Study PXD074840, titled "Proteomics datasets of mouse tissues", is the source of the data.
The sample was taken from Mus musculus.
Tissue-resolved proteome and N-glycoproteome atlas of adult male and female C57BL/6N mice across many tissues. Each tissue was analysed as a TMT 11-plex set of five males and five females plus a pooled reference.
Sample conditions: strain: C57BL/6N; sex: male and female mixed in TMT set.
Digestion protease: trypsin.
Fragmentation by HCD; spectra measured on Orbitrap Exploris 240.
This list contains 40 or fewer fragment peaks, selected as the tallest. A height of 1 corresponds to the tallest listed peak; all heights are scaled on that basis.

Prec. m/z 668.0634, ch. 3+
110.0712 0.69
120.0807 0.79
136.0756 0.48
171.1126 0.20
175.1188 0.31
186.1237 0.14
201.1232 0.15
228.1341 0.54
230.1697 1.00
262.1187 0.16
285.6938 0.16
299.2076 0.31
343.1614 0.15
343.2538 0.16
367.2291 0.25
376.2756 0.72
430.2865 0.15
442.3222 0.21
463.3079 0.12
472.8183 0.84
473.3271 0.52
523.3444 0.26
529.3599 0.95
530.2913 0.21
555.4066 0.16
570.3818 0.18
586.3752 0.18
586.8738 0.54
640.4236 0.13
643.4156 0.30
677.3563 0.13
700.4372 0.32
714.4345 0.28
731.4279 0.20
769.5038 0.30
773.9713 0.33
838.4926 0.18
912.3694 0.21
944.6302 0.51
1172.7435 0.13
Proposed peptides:
* LGGVEFNIDLPNK(tmt)K(tmt) (confidence 0.99)
Mods: a TMT 6/10/11-plex tag on K13 and a TMT 6/10/11-plex tag on K14 | Formula: C86[13C]8H154N20[15N]2O25 | Calculated monoisotopic mass: 2001.1665 Da | Error: +1.0 ppm | Matched intensity: 57% | Bonds covered: 10 of 13 | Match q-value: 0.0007 | Protein match: Copper transport protein ATOX1 (Atox1, O08997) | Taxon: Mus musculus | Residues the ladder does not order: L1-G2, P11-K13
Ions assigned: y1 (376.28), y4 (944.63), y4^2+ (472.82), y5^2+ (529.36), y6 (1172.74), y6^2+ (586.87), y7^2+ (643.42), y8^2+ (700.44), y9^2+ (773.97), y10^2+ (838.49), b2 (171.11), b3 (228.13), FN internal (262.12), NID internal (343.16), imm. F (120.08), intact tag (230.17)